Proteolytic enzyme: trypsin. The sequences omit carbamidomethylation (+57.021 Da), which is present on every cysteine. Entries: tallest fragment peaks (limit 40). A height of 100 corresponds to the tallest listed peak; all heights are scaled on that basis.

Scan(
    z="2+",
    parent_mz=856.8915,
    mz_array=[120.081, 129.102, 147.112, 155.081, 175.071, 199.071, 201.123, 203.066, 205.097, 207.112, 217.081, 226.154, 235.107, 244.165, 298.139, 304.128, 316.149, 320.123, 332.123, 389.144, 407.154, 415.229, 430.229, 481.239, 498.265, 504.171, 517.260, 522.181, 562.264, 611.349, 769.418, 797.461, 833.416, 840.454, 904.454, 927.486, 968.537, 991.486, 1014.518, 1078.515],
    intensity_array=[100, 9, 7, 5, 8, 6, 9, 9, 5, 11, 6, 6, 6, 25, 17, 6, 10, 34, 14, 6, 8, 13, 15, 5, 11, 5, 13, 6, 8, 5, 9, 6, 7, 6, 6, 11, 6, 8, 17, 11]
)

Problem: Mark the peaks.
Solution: 120.08 [imm(F)]; 129.10 [y1-18]; 147.11 [y1]; 175.07 [a2]; 201.12 [int(LS)]; 203.07 [b2]; 205.10 [int(FG)]; 207.11 [int(SF-28)]; 226.15 [y2-18]; 235.11 [int(SF)]; 244.17 [y2]; 298.14 [int(DLS-18)]; 316.15 [int(DLS)]; 320.12 [int(FGD)]; 332.12 [b3-18]; 389.14 [b4-18]; 407.15 [b4]; 415.23 [y4]; 498.27 [y5-64]; 504.17 [b5-18]; 522.18 [b5]; 562.26 [y5]; 611.35 [y6-64]; 769.42 [y8-64]; 833.42 [y8]; 840.45 [y9-64]; 904.45 [y9]; 927.49 [y10-64]; 991.49 [y10]; 1014.52 [y11-64]; 1078.52 [y11]

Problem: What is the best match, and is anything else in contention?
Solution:
* DSFGDLSSASAIM(ox)GNPK (99%)

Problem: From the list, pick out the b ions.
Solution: b2, b4 and b5.

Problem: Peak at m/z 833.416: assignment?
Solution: m/z 833.416 is identified as y8, representing the last 8 residues (SAIMGNPK), charge 1+.